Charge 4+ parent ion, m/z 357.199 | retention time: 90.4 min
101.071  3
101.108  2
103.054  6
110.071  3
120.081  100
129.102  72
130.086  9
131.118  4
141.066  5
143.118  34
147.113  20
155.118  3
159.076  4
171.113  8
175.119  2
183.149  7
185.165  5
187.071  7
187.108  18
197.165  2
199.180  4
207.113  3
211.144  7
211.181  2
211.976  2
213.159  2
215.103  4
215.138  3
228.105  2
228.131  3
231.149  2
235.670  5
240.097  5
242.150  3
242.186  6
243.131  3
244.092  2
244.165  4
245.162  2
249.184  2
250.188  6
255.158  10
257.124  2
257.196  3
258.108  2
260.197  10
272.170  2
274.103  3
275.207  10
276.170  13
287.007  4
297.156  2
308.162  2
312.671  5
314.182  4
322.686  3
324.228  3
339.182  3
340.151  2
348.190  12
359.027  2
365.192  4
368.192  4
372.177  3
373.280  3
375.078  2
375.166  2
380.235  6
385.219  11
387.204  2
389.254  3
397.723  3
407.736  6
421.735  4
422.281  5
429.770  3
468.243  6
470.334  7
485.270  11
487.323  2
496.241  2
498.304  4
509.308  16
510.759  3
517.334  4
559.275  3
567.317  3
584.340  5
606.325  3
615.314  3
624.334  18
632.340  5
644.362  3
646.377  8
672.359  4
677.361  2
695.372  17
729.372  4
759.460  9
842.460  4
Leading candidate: FKLQDVADSFKK (prob. 99%)
PTMs: none; Explained intensity: 50%; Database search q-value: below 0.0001
Peak assignments: y1 = 147.11 | y2 = 275.21 | y4 = 509.31 | y4^2 = 255.16 | y5 = 624.33 | y5^2 = 312.67 | y6 = 695.37 | y6^2 = 348.19 | y7^2 = 397.72 | b2 = 276.17 | b3 = 389.25 | b5 = 632.34 | y1-18 = 129.10 | y1-17 = 130.09 | y2-18 = 257.20 | y5-18 = 606.33 | y6-18 = 677.36 | y6-18^2 = 339.18 | b5-17 = 615.31 | b5-17^2 = 308.16 | internal ADS = 274.10 | internal KLQD = 485.27 | Q immonium = 101.07 | K immonium = 101.11 | F immonium = 120.08

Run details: Organisms in this study: Homo sapiens and Mus musculus. Digestion protease: trypsin. MS instrument: Q Exactive.